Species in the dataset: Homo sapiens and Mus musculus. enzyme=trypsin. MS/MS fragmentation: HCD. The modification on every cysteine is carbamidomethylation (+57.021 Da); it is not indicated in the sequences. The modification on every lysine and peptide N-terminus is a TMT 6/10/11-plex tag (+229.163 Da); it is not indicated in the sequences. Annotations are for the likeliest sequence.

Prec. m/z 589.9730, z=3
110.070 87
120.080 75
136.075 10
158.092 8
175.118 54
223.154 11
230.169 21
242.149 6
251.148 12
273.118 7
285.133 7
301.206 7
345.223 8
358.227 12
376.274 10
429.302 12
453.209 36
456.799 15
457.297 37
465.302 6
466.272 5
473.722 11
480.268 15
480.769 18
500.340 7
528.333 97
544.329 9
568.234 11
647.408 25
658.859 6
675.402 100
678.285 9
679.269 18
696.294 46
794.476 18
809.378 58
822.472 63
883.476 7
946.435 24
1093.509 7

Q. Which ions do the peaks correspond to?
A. 110.070 [imm(H)], 120.080 [imm(F)], 136.075 [imm(Y)], 158.092 [y1-NH3], 175.118 [y1], 223.154 [int(HL-CO)], 230.169 [cleaved tag], 242.149 [int(LQ)], 251.148 [int(HL)], 273.118 [y2-NH3], 285.133 [int(FH)], 301.206 [b1], 358.227 [b2], 429.302 [a3], 453.209 [y3], 457.297 [b3], 473.722 [y7++], 480.268 [b7++], 480.769 [b7++ isotope], 500.340 [a4], 528.333 [b4], 568.234 [y4], 647.408 [a5], 675.402 [b5], 678.285 [y5-H2O], 679.269 [y5-NH3], 696.294 [y5], 794.476 [a6], 809.378 [y6], 822.472 [b6], 946.435 [y7], 1093.509 [y8]

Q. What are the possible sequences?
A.
1. AGVAFFHLQDYDR - near certain, 99%